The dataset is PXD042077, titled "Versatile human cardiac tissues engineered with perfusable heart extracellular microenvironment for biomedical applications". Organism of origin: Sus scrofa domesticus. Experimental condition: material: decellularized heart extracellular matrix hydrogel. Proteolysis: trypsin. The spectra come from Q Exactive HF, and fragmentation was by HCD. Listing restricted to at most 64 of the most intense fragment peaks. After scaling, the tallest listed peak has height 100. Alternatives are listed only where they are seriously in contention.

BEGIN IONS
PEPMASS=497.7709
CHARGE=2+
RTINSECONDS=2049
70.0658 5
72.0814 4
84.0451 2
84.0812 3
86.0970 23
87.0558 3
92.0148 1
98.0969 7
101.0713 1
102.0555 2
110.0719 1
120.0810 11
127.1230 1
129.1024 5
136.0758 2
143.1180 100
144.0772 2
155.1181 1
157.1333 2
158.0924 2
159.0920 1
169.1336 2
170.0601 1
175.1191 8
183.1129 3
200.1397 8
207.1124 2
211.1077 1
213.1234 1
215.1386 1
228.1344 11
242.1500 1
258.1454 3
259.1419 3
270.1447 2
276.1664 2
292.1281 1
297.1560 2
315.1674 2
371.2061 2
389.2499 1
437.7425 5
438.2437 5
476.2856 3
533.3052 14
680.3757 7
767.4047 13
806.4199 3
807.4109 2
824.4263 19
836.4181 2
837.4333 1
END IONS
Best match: (cam)-LGSFGSITR (confidence 80%)
Observed mass: 993.527 Da
Annotation:
y1 +R 175.1191
y2 +T 276.1664
y3 +I 389.2499
y4 +S 476.2856
y5 +G 533.3052
y6 +F 680.3757
y7 +S 767.4047
y8 +G 824.4263
b2 +(cam)-LG 228.1344
b3 +S 315.1674
y1-NH3 158.0924
y2-NH3 259.1419
y8-H2O 806.4199
b3-H2O 297.1560
a1 143.1180
a2 200.1397
int IT 215.1386
int GSI 258.1454
int GSF 292.1281
imm(L/I) 86.0970
imm(F) 120.0810